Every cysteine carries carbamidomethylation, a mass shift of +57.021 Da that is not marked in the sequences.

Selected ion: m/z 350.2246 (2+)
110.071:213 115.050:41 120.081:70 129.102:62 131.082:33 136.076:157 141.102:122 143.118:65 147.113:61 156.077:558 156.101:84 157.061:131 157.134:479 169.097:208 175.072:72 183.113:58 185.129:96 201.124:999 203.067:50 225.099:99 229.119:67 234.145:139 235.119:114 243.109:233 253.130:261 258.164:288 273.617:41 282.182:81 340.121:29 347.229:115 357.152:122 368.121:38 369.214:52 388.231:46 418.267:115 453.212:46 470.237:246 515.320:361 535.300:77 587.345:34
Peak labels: 147.113 y1 +K | 234.145 y2 +S | 347.229 y3 +I | 418.267 y4 +A | 515.320 y5 +P | 258.164 y5++ | 185.129 b2 +AL | 282.182 b3 +P | 129.102 y1-H2O | 201.124 y4-NH3++ | 157.134 a2 | 141.102 int. PA-CO | 169.097 int. PA | 369.214 int. PAIS
Ranked matches:
  ALPAISK (0.98)
PTMs: none
Molecular formula: C32H58N8O9
Monoisotopic mass: 698.4327 Da
Matched intensity: 52%
Bonds covered: 5 of 6

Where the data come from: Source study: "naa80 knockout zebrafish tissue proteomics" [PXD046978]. Origin (species): Danio rerio. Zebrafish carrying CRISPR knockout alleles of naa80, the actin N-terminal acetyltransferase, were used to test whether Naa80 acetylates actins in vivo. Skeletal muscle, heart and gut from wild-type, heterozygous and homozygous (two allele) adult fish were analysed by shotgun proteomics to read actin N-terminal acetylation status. Sample details: material: gut; genotype: wild type. Digestion of the proteins employed trypsin. MS2 spectra: HCD, acquired on Orbitrap Exploris 480.